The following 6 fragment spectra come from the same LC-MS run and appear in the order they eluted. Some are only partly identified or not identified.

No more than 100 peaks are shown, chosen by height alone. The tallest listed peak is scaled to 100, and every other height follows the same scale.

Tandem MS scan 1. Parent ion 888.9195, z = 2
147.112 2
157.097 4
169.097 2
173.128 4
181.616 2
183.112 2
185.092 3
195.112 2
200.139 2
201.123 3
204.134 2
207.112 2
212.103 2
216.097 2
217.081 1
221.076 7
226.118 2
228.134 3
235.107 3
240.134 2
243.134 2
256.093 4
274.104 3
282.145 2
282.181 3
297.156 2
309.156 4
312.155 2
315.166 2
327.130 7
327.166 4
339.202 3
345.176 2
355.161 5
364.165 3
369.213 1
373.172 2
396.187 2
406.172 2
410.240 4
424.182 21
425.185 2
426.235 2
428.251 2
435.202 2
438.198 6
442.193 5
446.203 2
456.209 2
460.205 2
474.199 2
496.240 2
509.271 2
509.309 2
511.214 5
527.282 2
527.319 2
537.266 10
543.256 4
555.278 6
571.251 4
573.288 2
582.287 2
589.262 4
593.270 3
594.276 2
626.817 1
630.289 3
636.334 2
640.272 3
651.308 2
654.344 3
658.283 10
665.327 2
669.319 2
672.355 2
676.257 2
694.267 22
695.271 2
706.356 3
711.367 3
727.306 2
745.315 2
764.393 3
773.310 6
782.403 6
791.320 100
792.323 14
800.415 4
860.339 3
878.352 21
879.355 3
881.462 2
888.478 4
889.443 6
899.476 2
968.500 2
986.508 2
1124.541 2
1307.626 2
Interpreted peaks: internal-VG at 157.097; internal-SI-CO at 173.128; internal-SI-H2O at 183.112; internal-SP at 185.092; internal-PP at 195.112; internal-SI at 201.123; internal-FS-CO at 207.112; internal-PGG at 212.103; y2 at 221.076; internal-VGA at 228.134; internal-FS at 235.107; b3-H2O at 256.093; b3 at 274.104; internal-SPP at 282.145; internal-PPGG at 309.156; internal-GAVS at 315.166; internal-PGGD at 327.130; a4 at 345.176; b4-H2O at 355.161; b4 at 373.172; internal-PPGGD at 424.182; internal-PPGGD M+1 at 425.185; b5-H2O at 442.193; b5 at 460.205; internal-PGGDF at 474.199; b6-H2O at 555.278; internal-PPGGDF at 571.251; b6 at 573.288; b7-H2O at 654.344; b7 at 672.355; y7-H2O at 676.257; y7 at 694.267; y7 M+1 at 695.271; b8-H2O at 711.367; y8-H2O at 773.310; b9-H2O at 782.403; y8 at 791.320; y8 M+1 at 792.323; b9 at 800.415; y9-H2O at 860.339; y9 at 878.352; y9 M+1 at 879.355; b10 at 899.476; b11-H2O at 968.500; b11 at 986.508
Proposed peptide: EGSVSIVGAVSPPGGDFSD, confident, 99%
Error: +1.7 ppm
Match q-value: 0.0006
Specificity: one end was not made by the enzyme
Order taken from the database: E1-S3, G8-A9, P13-F17, S18-D19

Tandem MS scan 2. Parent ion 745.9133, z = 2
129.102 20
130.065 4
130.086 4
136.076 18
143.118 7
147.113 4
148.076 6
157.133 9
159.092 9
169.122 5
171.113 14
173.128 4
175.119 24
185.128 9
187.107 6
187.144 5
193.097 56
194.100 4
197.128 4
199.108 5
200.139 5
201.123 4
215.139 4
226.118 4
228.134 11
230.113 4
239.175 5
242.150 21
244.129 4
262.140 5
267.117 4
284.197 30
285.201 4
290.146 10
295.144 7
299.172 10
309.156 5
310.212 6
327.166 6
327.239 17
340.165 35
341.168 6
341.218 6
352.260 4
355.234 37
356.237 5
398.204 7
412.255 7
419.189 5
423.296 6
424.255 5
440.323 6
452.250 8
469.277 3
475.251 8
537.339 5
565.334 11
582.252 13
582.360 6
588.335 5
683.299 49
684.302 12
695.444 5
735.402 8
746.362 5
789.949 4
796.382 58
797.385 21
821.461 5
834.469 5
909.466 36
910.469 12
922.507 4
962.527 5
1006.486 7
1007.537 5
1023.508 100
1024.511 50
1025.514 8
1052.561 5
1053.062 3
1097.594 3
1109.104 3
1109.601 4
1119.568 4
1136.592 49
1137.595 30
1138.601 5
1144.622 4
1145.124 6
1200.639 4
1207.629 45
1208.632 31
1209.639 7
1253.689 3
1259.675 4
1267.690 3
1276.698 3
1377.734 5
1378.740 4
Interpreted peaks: imm(Y) at 136.076; a2 at 143.118; internal-IA-CO at 157.133; b2 at 171.113; y1 at 175.119; internal-IA at 185.128; internal-IT-CO at 187.144; internal-IT-H2O at 197.128; internal-IN-CO at 200.139; internal-IT at 215.139; internal-IN at 228.134; internal-GIA at 242.150; b3 at 284.197; b3 M+1 at 285.201; y2 at 290.146; internal-AIN at 299.172; a4 at 327.239; internal-INL at 341.218; b4 at 355.234; b4 M+1 at 356.237; internal-IAIN at 412.255; y3 at 419.189; b6-NH3 at 565.334; y4 at 582.252; b6 at 582.360; y5 at 683.299; y5 M+1 at 684.302; b7 at 695.444; y6 at 796.382; y6 M+1 at 797.385; y7 at 909.466; y7 M+1 at 910.469; y8-NH3 at 1006.486; y8 at 1023.508; y8 M+1 at 1024.511; y8 M+2 at 1025.514; y9-NH3 at 1119.568; y9 at 1136.592; y9 M+1 at 1137.595; y9 M+2 at 1138.601; y10 at 1207.629; y10 M+1 at 1208.632; y10 M+2 at 1209.639; y12 at 1377.734; y12 M+1 at 1378.740
Proposed peptide: LGIAINLITYEDR, confident, 99%
Error: -1.3 ppm
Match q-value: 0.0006
Specificity: one end was not made by the enzyme
Order taken from the database: none

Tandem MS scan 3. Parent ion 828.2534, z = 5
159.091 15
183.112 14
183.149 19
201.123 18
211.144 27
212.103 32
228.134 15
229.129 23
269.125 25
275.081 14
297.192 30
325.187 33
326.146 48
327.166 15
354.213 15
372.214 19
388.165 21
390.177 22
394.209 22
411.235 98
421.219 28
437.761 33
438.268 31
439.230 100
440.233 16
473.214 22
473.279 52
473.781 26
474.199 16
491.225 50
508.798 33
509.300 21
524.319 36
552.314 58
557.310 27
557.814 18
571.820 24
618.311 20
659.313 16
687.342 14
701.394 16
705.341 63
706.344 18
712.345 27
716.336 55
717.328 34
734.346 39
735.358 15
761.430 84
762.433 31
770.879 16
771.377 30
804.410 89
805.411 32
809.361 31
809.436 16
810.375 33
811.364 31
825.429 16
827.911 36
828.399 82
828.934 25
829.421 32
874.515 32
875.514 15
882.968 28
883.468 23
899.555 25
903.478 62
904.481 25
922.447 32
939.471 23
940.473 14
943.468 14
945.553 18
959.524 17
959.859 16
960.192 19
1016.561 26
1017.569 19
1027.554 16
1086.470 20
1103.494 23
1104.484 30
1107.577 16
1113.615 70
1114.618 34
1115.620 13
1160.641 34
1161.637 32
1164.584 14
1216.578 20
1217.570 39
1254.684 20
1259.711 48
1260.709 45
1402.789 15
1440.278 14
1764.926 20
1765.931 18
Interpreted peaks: internal-GVPA at 325.187; b7-H2O++ at 372.214; b8++ at 437.761; b9++ at 473.279; b9++ M+1 at 473.781; b10++ at 508.798; b10++ M+1 at 509.300; b11++ at 552.314; y10++ at 557.310; y10++ M+1 at 557.814; b12-H2O++ at 571.820; y5 at 618.311; y6 at 705.341; y6 M+1 at 706.344; b7 at 761.430; b7 M+1 at 762.433; y7 at 804.410; y7 M+1 at 805.411; b8 at 874.515; b8 M+1 at 875.514; y8 at 903.478; y8 M+1 at 904.481; b9 at 945.553; b29+++ at 959.524; b29+++ M+1 at 959.859; b29+++ M+2 at 960.192; y9 at 1016.561; y9 M+1 at 1017.569; y10 at 1113.615; y10 M+1 at 1114.618; y10 M+2 at 1115.620; b12 at 1160.641; b12 M+1 at 1161.637; b13 at 1259.711; b13 M+1 at 1260.709
Proposed peptide: RYALVSAIAASGVPALVQSKGHVIDGVSEFPLVVSDEVQK as its M+1 isotope, probable, 90%
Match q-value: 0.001
Order taken from the database: R1-A7, P14-E29, D36-K40

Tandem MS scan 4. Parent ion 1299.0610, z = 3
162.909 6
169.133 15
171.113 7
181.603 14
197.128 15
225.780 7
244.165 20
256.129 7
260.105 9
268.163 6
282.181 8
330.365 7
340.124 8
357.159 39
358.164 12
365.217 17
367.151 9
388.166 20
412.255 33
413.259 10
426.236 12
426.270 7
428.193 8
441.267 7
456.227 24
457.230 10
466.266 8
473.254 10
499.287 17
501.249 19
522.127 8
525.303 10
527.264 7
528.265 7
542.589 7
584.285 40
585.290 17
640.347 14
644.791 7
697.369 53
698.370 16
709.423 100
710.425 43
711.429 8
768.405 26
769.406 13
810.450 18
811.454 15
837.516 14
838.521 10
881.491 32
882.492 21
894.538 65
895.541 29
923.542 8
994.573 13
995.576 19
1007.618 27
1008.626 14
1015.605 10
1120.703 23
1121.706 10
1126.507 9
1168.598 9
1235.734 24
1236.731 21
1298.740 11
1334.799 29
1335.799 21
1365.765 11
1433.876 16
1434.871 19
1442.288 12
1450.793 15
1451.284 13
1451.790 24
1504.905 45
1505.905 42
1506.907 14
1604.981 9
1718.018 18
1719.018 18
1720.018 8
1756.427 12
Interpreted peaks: internal-PV-CO at 169.133; internal-IG at 171.113; internal-PV at 197.128; y2 at 244.165; internal-SPA at 256.129; internal-VC[Carbamidomethyl] at 260.105; internal-APV at 268.163; b3 at 282.181; internal-PVC[Carbamidomethyl] at 357.159; internal-PVC[Carbamidomethyl] M+1 at 358.164; internal-C[Carbamidomethyl]VQ at 388.166; y4 at 412.255; y4 M+1 at 413.259; internal-PTLN at 426.236; internal-KPLS at 426.270; internal-APVC[Carbamidomethyl] at 428.193; internal-VDLL at 441.267; internal-PVC[Carbamidomethyl]V at 456.227; internal-PVC[Carbamidomethyl]V M+1 at 457.230; internal-PLSPA at 466.266; y5 at 499.287; internal-C[Carbamidomethyl]VQL at 501.249; internal-PTLNV at 525.303; internal-PVC[Carbamidomethyl]VQ at 584.285; internal-PVC[Carbamidomethyl]VQ M+1 at 585.290; b6 at 640.347; internal-PVC[Carbamidomethyl]VQL at 697.369; internal-PVC[Carbamidomethyl]VQL M+1 at 698.370; y7 at 709.423; y7 M+1 at 710.425; y7 M+2 at 711.429; b7 at 768.405; b7 M+1 at 769.406; y8 at 837.516; y8 M+1 at 838.521; b8 at 881.491; b8 M+1 at 882.492; y9 at 894.538; y9 M+1 at 895.541; b9 at 994.573; b9 M+1 at 995.576; y10 at 1007.618; y10 M+1 at 1008.626; y11 at 1120.703; y11 M+1 at 1121.706; y12 at 1235.734; y12 M+1 at 1236.731; y13 at 1334.799; y13 M+1 at 1335.799; y14 at 1433.876; y14 M+1 at 1434.871; y15 at 1504.905; y15 M+1 at 1505.905; y15 M+2 at 1506.907; y17 at 1718.018; y17 M+1 at 1719.018; y17 M+2 at 1720.018
Proposed peptide: IAPVC[Carbamidomethyl]VQLIGNGQLDAQSPTLNVAVVDLLGKPLSPAPK as its M+2 isotope, likely, 70% or IAPVC[Carbamidomethyl]VQLIGN[Deamidated]GQLDAQSPTLNVAVVDLLGKPLSPAPK as its M+1 isotope, unlikely, 20%
Either deamidation, or the instrument picked a heavier isotope.

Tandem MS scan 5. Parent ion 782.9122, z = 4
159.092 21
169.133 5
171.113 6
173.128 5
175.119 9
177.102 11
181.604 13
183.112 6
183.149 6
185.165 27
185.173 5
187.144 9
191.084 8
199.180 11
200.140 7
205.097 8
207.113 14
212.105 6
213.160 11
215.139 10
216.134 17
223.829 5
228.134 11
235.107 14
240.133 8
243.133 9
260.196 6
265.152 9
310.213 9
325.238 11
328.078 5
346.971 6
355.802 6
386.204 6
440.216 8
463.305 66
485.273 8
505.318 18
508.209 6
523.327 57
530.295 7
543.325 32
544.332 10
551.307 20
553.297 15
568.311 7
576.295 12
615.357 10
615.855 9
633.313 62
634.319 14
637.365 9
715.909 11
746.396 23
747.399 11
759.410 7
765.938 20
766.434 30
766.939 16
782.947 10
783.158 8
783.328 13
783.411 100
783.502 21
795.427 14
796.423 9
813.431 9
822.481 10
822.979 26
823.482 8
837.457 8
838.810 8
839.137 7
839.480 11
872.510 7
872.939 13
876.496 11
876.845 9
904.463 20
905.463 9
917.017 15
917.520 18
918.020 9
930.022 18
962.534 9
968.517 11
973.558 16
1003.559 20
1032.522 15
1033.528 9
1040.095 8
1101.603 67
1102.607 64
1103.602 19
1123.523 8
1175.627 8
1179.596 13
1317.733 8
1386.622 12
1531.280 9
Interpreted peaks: imm(W) at 159.092; y1 at 175.119; a2 at 207.113; internal-AGV at 228.134; b2 at 235.107; y5 at 543.325; y5 M+1 at 544.332; y10++ at 551.307; y11++ at 615.357; y11++ M+1 at 615.855; y14++ at 765.938; y14++ M+1 at 766.434; y14++ M+2 at 766.939; y15++ at 822.481; y15++ M+1 at 822.979; y15++ M+2 at 823.482; y8 at 876.496; y10 at 1101.603; y10 M+1 at 1102.607; y10 M+2 at 1103.602; b11 at 1123.523
Proposed peptide: YAVSAGVAWSMFDVLTLSKPQGYLPTLGR as its M+1 isotope, probable, 90%
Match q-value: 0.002
Order taken from the database: Y1-A2, V3-M11, F12-V14, T16-S18, P20-Q21, G22-L24, P25-G28

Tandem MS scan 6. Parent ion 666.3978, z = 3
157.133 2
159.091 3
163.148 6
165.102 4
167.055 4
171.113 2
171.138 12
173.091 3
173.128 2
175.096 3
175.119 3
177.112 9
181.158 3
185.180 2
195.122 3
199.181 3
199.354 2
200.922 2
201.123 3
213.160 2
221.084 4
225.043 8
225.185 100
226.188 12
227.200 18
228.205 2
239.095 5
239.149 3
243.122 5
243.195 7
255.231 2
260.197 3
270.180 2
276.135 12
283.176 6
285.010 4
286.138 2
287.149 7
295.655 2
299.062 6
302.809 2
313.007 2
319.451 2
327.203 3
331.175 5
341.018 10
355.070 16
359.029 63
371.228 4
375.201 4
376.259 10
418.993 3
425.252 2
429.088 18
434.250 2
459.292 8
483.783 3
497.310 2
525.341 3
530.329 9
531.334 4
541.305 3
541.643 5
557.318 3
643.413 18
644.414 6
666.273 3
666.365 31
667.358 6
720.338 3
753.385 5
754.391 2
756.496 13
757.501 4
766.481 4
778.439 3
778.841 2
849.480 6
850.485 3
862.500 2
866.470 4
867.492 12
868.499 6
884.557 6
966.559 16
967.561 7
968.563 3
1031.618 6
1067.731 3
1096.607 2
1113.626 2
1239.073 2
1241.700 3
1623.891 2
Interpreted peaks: y2 at 260.197; y3-NH3 at 371.228; internal-VFQ at 375.201; b8++ at 434.250; y4 at 459.292; b9++ at 483.783; y5 at 530.329; y5 M+1 at 531.334; b10++ at 557.318; y6 at 643.413; y6 M+1 at 644.414; y7 at 756.496; y7 M+1 at 757.501; b7-H2O at 778.439; b8-H2O at 849.480; b8-H2O M+1 at 850.485; b8 at 867.492; b8 M+1 at 868.499; y8 at 884.557; b9 at 966.559; b9 M+1 at 967.561; b9 M+2 at 968.563; y9 at 1031.618; b10-NH3 at 1096.607; b10 at 1113.626
Proposed peptide: [Carbamidomethyl]-AEPKLVTAVFQILAAQLK, unlikely, 35%

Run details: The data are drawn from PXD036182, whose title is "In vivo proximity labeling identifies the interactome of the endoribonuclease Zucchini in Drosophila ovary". Derived from Drosophila melanogaster. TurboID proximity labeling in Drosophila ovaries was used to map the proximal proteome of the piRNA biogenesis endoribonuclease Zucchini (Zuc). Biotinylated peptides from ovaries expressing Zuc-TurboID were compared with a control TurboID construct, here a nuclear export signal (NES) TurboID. Experimental condition: material: ovary; genotype: transgenic Zucchini-TurboID; treatment: bait: Zucchini-TurboID; extract: streptavidin-enriched biotinylated peptides. Protein cleavage by trypsin. Spectra were recorded on Orbitrap Eclipse using HCD fragmentation.